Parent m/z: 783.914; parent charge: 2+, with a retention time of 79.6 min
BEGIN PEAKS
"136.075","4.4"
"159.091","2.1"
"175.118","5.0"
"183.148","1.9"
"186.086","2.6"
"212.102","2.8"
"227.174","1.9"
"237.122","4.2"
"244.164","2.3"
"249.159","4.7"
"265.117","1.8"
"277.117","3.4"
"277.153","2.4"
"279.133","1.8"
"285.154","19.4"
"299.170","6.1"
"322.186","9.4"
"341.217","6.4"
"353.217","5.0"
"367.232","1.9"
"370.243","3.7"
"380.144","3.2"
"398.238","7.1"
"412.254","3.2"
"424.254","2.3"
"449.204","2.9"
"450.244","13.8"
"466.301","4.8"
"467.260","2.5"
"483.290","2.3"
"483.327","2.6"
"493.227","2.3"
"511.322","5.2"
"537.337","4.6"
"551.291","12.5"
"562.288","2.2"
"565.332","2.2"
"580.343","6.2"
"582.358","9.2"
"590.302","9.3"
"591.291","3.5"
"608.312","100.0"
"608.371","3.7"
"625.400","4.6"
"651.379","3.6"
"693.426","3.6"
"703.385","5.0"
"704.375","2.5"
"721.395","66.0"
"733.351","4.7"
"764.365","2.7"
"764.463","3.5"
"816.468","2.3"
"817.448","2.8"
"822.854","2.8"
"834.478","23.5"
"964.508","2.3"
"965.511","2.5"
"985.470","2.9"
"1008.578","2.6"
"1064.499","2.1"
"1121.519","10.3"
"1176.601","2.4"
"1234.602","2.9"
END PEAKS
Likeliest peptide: VGQLLAC[+47.9847]LIGTQFR - very likely, 90%
Calculated mass: 1565.8236 Da
Explained intensity: 72%
Bonds covered: 11 of 13
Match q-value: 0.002
From protein: Myeloperoxidase (Mpo, P11247)
Location: 631-644
Measured neutral mass: 1565.813 Da
Order not fixed by the main ion series: V1-Q3
Peak labels: [(175.118, "y1"), (322.186, "y2"), (450.244, "y3"), (551.291, "y4"), (608.312, "y5"), (721.395, "y6"), (834.478, "y7"), (985.470, "y8"), (285.154, "b3"), (398.238, "b4"), (511.322, "b5"), (582.358, "b6"), (733.351, "b7"), (590.302, "y5-H2O"), (591.291, "y5-NH3"), (703.385, "y6-H2O"), (704.375, "y6-NH3"), (816.468, "y7-H2O"), (817.448, "y7-NH3"), (565.332, "b6-NH3"), (370.243, "a4"), (483.327, "a5"), (186.086, "internal GQ"), (227.174, "internal LL"), (299.170, "internal GQL"), (412.254, "internal GQLL"), (449.204, "internal LLAC[+47.9847]")]

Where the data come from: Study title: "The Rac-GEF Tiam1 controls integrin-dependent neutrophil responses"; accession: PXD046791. The biological source of the sample is Mus musculus. The study asks how the Rac-GEF Tiam1 controls neutrophil adhesion, migration and effector responses. Proteins binding nucleotide-free GST-Rac1-G15A were pulled down from fMLP-stimulated wild type and Tiam1 knockout mouse neutrophils and identified by mass spectrometry. Proteolysis: trypsin. Mass spectrometer: Orbitrap Fusion Lumos. Fragmentation method: HCD.